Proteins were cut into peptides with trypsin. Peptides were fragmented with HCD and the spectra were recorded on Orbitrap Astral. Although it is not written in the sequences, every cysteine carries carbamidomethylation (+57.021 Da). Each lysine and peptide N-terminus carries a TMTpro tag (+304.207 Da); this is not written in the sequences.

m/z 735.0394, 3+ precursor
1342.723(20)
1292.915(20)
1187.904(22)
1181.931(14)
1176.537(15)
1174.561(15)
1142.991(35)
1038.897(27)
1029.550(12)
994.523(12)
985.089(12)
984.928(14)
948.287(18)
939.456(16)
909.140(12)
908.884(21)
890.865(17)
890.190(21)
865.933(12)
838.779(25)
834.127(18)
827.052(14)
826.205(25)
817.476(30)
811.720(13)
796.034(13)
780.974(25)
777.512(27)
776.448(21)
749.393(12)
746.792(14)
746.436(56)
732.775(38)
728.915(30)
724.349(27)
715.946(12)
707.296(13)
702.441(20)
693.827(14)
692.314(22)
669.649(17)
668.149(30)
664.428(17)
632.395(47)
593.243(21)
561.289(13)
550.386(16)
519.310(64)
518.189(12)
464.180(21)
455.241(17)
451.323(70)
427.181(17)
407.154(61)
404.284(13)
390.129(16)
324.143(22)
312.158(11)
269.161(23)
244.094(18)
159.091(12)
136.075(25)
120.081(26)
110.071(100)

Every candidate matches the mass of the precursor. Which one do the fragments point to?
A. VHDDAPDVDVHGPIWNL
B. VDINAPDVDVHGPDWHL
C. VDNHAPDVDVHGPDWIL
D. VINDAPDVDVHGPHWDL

B = VDINAPDVDVHGPDWHL.

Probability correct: 99%
Ion assignments: 110.071 -> immonium H, 519.310 -> b2, 746.436 -> b4, 632.395 -> b3, 817.476 -> b5, 724.349 -> y6, 269.161 -> y2, 1342.723 -> b10, 455.241 -> y3, 427.181 -> internal PDVD, 1174.561 -> y10, 693.827 -> y12++, 404.284 -> b1, 1029.550 -> b7, 159.091 -> immonium W, 865.933 -> b14-H2O++, 312.158 -> internal PDV